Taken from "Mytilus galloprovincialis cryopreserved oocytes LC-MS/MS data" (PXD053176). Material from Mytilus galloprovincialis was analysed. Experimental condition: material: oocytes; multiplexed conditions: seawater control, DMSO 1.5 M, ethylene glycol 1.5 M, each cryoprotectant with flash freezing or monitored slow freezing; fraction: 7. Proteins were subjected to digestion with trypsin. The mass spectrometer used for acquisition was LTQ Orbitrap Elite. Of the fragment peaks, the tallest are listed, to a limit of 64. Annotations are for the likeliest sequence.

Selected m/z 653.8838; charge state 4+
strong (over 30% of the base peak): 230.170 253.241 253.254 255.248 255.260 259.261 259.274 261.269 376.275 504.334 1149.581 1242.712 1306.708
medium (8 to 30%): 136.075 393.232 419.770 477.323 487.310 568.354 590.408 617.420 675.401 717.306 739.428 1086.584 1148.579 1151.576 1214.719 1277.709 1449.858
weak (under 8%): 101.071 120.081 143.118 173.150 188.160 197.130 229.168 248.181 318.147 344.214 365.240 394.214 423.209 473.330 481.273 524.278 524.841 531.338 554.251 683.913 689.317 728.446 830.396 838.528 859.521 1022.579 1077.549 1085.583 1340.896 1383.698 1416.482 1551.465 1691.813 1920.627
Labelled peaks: 101.071: Q immonium, 136.075: Y immonium, 230.170: tag ion, 344.214: b1, 376.275: y1, 419.770: b3^2+, 481.273: b2, 487.310: y2-NH3, 504.334: y2, 524.841: b5^2+, 568.354: b6^2+, 617.420: y3, 675.401: b8^2+, 728.446: y4-NH3, 739.428: b9^2+, 838.528: b3, 859.521: y5, 1022.579: y6
ID: [TMT6plex]-NHK[TMT6plex]PLSVDQIYNQLQK[TMT6plex]
Probability correct: 99%
Elemental formula: C109[13C]12H197N28[15N]3O32 | Calculated mass: 2611.5055 Da | Precursor error: +0.2 ppm | Share of listed intensity explained: 26% | Bond coverage: 12 of 15 | Measured neutral mass: 2611.506 Da | Order taken from the database: P4-L5, V7-D8, N12-Q13